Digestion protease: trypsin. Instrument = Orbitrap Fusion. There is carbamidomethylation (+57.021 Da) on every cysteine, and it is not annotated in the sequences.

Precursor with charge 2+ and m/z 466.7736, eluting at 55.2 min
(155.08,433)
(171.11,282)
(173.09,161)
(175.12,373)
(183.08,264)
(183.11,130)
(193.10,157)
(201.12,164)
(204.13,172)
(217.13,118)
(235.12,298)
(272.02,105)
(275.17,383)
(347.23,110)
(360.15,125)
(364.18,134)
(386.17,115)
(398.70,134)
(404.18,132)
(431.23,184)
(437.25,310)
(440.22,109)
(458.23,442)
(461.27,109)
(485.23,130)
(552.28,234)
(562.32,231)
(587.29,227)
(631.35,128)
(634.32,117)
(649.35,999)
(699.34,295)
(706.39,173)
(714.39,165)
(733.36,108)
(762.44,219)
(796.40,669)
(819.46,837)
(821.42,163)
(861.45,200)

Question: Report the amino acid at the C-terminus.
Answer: K (lysine).

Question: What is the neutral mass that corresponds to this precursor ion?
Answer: 931.533 Da [(m/z − 1.00728) × 2].

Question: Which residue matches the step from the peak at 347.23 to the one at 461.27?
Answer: A residue mass of 114.04, that of asparagine (N), matches the observed gap of 114.04.

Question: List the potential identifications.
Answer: LGISTNTVK
Probability correct: 0.99

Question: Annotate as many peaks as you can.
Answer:
- 171.11: b2
- 347.23: y3
- 404.18: internal-STNT
- 461.27: y4
- 562.32: y5
- 649.35: y6
- 762.44: y7
- 819.46: y8

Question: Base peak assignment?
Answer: At m/z 649.35: y6, corresponding to the last 6 residues (STNTVK), charge 1+.